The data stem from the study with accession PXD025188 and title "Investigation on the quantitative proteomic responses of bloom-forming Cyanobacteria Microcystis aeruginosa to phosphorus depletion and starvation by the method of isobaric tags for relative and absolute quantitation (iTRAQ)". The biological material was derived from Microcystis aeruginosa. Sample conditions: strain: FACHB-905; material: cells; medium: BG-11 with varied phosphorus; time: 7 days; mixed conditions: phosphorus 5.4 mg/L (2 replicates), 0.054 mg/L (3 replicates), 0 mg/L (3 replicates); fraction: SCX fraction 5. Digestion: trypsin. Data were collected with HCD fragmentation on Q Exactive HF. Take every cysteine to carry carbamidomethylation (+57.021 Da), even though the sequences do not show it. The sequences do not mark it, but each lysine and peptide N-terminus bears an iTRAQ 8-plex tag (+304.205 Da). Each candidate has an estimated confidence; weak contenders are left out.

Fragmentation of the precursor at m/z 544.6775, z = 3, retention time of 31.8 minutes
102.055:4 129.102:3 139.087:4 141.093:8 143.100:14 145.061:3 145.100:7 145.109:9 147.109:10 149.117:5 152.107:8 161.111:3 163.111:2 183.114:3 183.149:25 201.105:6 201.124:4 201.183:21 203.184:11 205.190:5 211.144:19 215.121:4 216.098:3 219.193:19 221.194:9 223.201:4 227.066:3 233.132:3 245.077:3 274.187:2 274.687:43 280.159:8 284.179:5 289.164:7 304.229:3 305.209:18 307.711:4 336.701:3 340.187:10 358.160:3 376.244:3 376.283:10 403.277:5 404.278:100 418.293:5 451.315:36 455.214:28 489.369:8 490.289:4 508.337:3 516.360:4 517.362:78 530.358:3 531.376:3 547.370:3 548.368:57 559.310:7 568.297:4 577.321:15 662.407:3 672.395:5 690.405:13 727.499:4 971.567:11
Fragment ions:
451.32 y1
548.37 y2
274.69 y2 2+
404.28 b1
517.36 b2
727.50 b4
971.57 b6
530.36 y2-H2O
376.28 a1
489.37 a2
183.15 int IP-CO
211.14 int IP
227.07 int ED-H2O
245.08 int ED
340.19 int PLE
358.16 int LED
455.21 int PLED
568.30 int PLEDL
102.06 immonium E
305.21 cleaved tag
Interpretation: VIPLEDLPK
ID confidence: 0.99
Other candidates: -
Mods: only the fixed ones; Molecular formula: C62[13C]14H130N16[15N]2O20; Calculated monoisotopic mass: 1631.0119 Da; Intensity explained: 63%; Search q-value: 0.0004; Protein match: Aconitate hydratase B (MAE_61240, B0JK92); Taxon: Microcystis aeruginosa; Observed mass: 1631.011 Da